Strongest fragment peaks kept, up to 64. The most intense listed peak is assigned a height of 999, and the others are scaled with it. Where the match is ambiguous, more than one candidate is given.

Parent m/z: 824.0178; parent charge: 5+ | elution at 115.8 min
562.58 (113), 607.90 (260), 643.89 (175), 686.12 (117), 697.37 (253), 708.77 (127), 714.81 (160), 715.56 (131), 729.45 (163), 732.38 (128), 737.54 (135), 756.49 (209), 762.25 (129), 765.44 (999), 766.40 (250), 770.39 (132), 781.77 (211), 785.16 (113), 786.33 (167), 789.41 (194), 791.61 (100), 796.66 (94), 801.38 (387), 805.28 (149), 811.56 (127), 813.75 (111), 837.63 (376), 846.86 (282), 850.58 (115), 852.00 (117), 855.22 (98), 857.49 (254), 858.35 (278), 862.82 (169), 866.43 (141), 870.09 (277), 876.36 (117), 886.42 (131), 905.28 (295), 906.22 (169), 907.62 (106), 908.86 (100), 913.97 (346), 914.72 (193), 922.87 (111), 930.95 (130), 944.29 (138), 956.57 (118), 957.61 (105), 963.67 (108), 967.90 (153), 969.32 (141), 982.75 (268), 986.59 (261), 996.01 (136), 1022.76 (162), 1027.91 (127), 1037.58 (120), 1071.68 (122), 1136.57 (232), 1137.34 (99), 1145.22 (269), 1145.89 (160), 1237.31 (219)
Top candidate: LEEVSPDVVSQVLHYLYTSEIALDEASVQDLFAAAHR picked at isotope +1
Estimated confidence: 45%
Ions assigned: y14++ 765.44; b7+ 770.39; y17++ 913.97; b17++ 986.59; b20++ or y21-H2O++ 1145.22; b22++ 1237.31

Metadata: Protease used: trypsin. Fragmentation = CID. Fragment masses are of low resolution, good to about 0.5 m/z.